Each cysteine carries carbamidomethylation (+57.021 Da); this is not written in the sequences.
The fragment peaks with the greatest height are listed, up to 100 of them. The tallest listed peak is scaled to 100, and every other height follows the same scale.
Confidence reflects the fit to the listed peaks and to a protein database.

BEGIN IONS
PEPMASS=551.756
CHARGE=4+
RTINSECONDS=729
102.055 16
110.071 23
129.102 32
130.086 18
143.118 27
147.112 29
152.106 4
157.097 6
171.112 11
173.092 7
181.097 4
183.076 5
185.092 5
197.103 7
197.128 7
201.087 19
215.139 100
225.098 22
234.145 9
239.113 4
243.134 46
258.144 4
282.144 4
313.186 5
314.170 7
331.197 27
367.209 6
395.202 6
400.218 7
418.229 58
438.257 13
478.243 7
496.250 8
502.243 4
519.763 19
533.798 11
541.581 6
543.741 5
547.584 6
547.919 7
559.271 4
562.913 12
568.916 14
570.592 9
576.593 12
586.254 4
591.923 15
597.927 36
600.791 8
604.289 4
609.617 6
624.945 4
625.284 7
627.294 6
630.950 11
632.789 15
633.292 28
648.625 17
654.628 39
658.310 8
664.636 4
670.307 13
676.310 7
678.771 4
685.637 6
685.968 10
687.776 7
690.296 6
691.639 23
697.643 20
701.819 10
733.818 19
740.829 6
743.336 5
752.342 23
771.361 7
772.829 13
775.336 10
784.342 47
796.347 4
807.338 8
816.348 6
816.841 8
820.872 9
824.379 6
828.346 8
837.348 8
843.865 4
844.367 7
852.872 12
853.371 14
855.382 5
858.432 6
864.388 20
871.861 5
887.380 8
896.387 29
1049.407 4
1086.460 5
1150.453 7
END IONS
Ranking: {"LEAVSHTSDM(ox)HRGYADSPSK": "high, 99%"}
Mods: oxidation on M10
Theoretical neutral mass: 2202.9964 Da
Explained intensity: 68%
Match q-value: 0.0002
Source protein: Adenylyl cyclase-associated protein 1 (CAP1, Q01518)
Residues: 18-37
Neutral mass: 2202.995 Da
Residues the ladder does not order: H11-R12, G13-Y14, A15-D16
Assignments: imm. E (102.055); imm. H (110.071); y1-H2O (129.102); y1-NH3 (130.086); int(AV-CO) (143.118); y1 (147.112); y3-H2O++ (157.097); int(AV) (171.112); int(EA-CO) (173.092); int(EA-H2O) (183.076); int(SP) (185.092); int(SH-CO) (197.103); int(EA) (201.087); a2 (215.139); int(SH) (225.098); y2 (234.145); int(HT) (239.113); b2 (243.134); int(AVS) (258.144); y3-H2O (313.186); b3 (314.170); y3 (331.197); int(AVSH) (395.202); y4-H2O (400.218); y4 (418.229); y10++ (559.271); y15+++ (568.916); y16+++ (597.927); y11-CH4SO++ (600.791); y6 (604.289); y17+++ (630.950); y11++ (632.789); y18+++ (654.628); y12++ (690.296); y19+++ (697.643); y13-CH4SO++ (701.819); y13++ (733.818); y14-CH4SO++ (752.342); y14-H2O++ (775.336); y14++ (784.342); y15-CH4SO++ (820.872); y8 (824.379); y15-H2O++ (843.865); y15-H2O++ isotope (844.367); y15++ (852.872); y15++ isotope (853.371); y16-CH4SO++ (864.388); y16-H2O++ (887.380); y16++ (896.387)

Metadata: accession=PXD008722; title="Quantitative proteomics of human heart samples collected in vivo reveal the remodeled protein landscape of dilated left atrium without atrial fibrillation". Organism(s): Homo sapiens. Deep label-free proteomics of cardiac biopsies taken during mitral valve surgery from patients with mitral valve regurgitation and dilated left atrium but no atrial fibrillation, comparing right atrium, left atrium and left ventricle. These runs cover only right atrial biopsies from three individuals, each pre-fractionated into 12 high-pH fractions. Sample details: material: right atrium biopsy; clinical group: mitral valve regurgitation; fraction: 3. Digest: trypsin. Peptides were fragmented with HCD and the spectra were recorded on Q Exactive.